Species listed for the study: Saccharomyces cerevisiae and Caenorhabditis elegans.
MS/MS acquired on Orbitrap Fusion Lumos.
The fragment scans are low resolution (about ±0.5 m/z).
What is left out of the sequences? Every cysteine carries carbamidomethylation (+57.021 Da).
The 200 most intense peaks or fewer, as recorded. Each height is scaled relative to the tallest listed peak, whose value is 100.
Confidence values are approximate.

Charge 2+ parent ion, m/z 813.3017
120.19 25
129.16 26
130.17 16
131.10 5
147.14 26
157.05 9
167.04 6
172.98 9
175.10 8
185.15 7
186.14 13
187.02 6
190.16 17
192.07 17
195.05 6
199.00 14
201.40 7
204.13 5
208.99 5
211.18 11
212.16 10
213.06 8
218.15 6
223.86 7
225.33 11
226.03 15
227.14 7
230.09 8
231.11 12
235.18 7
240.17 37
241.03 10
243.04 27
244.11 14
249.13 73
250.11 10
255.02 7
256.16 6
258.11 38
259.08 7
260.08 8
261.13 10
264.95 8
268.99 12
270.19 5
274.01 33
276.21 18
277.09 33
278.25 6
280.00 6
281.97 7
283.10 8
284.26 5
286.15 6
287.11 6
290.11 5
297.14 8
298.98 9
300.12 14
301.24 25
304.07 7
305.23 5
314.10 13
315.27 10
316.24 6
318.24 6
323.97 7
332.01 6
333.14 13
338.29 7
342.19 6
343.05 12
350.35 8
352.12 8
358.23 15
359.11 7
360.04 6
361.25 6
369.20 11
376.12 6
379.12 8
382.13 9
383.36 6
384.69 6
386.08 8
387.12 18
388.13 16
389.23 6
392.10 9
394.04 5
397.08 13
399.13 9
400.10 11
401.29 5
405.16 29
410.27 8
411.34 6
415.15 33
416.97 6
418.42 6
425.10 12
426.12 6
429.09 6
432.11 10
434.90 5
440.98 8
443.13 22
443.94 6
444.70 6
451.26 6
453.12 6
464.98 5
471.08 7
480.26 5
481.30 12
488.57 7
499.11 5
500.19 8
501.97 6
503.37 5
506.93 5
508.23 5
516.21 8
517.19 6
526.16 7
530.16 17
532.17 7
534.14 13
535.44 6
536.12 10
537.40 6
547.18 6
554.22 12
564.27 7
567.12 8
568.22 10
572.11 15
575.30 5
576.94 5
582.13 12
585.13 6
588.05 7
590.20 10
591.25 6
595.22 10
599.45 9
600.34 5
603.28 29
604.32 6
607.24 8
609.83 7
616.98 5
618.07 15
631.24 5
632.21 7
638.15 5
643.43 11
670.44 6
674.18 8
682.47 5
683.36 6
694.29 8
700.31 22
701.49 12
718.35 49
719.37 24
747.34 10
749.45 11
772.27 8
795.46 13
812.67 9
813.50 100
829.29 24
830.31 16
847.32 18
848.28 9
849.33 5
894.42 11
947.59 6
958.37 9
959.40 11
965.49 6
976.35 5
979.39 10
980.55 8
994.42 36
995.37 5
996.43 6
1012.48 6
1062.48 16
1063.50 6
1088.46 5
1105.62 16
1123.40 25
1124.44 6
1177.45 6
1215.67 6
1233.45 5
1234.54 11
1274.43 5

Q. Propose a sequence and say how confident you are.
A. {"FEQEFEDS[+79.9663]EEEK": "near certain, 99%"}

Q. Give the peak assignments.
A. 249.13 [a2] | 718.35 [y6-H3PO4] | 258.11 [y2-H2O] | 994.42 [y8-H3PO4] | 277.09 [b2] | 603.28 [y5-H3PO4] | 405.16 [y3 or b3] | 129.16 [y1-H2O] | 147.14 [y1] | 1123.40 [y9-H3PO4 or b9-H3PO4] | 719.37 [y6-H3PO4 13C] | 276.21 [y2] | 847.32 [y7-H3PO4] | 387.12 [b3-H2O] | 534.14 [y4 or b4] | 848.28 [y7-H3PO4 13C] | 516.21 [b4-H2O or y4-H2O] | 604.32 [y5-H3PO4 13C] | 995.37 [y8-H3PO4 13C]

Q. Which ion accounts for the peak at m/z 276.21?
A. The ion at m/z 276.21 is y2, corresponding to the last 2 residues (EK), charge 1+.